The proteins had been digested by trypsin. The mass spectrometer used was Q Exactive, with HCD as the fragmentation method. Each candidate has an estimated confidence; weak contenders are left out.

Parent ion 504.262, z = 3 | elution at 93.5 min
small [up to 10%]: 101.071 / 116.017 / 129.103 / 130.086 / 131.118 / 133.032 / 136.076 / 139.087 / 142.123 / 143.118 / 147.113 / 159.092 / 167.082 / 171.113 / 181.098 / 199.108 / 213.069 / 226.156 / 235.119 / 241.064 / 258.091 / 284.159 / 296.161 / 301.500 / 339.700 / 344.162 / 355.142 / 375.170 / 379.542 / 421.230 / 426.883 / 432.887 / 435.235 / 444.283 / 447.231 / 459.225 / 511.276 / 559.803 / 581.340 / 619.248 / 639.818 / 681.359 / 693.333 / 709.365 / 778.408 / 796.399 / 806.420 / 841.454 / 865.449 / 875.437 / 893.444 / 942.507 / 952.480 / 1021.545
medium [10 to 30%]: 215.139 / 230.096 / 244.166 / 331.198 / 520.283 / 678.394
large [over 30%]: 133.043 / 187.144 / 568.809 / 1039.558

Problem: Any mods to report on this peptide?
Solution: Yes, the peptide bears carbamidomethylation on C3.

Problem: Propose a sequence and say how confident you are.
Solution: TLC[Carbamidomethyl]PPTYPHLSPK
Probability: 99%

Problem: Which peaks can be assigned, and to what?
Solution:
| m/z | ion |
|---|---|
| 129.103 | y1-H2O |
| 130.086 | y1-NH3 |
| 133.043 | immonium C(cam) |
| 136.076 | immonium Y |
| 147.113 | y1 |
| 171.113 | internal PT-CO |
| 181.098 | internal PT-H2O |
| 187.144 | a2 |
| 199.108 | internal PT |
| 215.139 | b2 |
| 226.156 | y2-H2O |
| 230.096 | internal C[Carbamidomethyl]P-CO |
| 235.119 | internal PH |
| 244.166 | y2 |
| 258.091 | internal C[Carbamidomethyl]P |
| 296.161 | internal PPT |
| 331.198 | y3 |
| 339.700 | y6++ |
| 355.142 | internal C[Carbamidomethyl]PP |
| 375.170 | b3 |
| 379.542 | y10+++ |
| 421.230 | y7++ |
| 432.887 | y11+++ |
| 435.235 | internal PHLS |
| 444.283 | y4 |
| 459.225 | internal PPTY |
| 511.276 | y9-H2O++ |
| 520.283 | y9++ |
| 559.803 | y10-H2O++ |
| 568.809 | y10++ |
| 581.340 | y5 |
| 639.818 | y11-H2O++ |
| 678.394 | y6 |
| 693.333 | internal PPTYPH |
| 709.365 | internal PTYPHL |
| 841.454 | y7 |
| 942.507 | y8 |
| 1021.545 | y9-H2O |
| 1039.558 | y9 |